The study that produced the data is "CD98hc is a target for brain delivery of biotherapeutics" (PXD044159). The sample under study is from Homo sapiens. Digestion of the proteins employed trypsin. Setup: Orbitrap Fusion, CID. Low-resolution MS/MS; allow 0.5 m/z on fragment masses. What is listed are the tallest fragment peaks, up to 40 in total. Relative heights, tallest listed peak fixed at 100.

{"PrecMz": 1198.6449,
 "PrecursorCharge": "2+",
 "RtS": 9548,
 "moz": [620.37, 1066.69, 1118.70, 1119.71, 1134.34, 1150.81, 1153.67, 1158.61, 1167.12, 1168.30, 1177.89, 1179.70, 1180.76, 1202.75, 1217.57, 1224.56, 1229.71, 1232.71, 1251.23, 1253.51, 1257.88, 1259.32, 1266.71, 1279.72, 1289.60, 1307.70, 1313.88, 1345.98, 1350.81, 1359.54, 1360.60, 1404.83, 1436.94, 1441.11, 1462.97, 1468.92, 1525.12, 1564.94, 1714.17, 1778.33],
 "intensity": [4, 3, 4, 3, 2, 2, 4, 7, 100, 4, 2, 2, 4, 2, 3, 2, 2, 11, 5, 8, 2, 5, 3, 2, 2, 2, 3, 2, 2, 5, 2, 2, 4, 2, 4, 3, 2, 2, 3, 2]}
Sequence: (+229.16)-DFQPVLHLVALNSPLSGGM(+15.99)R
Match probability: 90%
Formula: C104[13C]4H175N28[15N]O30S | Calculated mass: 2395.2885 Da | Precursor mass error: -5.5 ppm | Matched intensity: 10% | Backbone bonds with an ion: 5 of 19 | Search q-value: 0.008 | Protein match: Collagen alpha-1(XVIII) chain (COL18A1, P39060) | Protein's organism: Homo sapiens | Residues whose order the peaks leave open: D1-Q3, P4-H7, A10-L11, N12-R20
Assignments: 620.37 = b3 | 1066.69 = b7 | 1118.70 = y11 | 1179.70 = b8 | 1217.57 = y12 | 1313.88 = y13-NH3 | 1462.97 = b11